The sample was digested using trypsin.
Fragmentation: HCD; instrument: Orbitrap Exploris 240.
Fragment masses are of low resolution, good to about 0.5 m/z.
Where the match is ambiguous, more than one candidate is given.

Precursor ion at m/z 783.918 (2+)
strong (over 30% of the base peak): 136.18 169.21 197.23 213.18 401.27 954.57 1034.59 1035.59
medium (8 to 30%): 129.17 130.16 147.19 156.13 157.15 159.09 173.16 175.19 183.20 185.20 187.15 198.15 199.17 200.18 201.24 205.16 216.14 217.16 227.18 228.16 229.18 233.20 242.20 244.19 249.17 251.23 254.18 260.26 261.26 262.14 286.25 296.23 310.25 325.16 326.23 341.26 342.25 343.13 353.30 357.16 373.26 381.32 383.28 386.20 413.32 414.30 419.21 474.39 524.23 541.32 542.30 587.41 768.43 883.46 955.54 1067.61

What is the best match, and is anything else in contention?
FGVPVIADGGIQSIGH [confident]

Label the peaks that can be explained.
mz,ion
213.18,y2+
401.27,b4+
954.57,y10+
205.16,b2+
156.13,y1+
413.32,y4+
373.26,a4+
1067.61,y11+
883.46,y9+
326.23,y3+
187.15,b2-H2O+
541.32,y5+
768.43,y8+
383.28,b4-H2O+
286.25,b3-H2O+
955.54,y10+ iso1

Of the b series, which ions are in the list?
b2 and b4.

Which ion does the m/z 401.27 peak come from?
m/z 401.27 is b4+: the first 4 residues (FGVP), charge 1+.

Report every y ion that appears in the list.
y1, y2, y3, y4, y5, y8, y9, y10 and y11.